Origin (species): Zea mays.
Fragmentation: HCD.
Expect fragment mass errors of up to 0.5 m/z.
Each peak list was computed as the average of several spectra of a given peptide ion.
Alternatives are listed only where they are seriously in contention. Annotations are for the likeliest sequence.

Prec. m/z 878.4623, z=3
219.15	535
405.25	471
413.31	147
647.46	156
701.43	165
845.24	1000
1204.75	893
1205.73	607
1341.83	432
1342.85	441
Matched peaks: y12 = 1204.75; y13 +H = 1341.83; y16++ +PHI = 845.24; y20+++ = 701.43; b2 +AF = 219.15; b4 +GE = 405.25; y12 iso1 = 1205.73; y13 iso1 = 1342.85
Peptide: AFGEQPITTPHIHPATAVTFAVAEK
Confidence: low, 60%
Not ruled out: something else (low, 40%)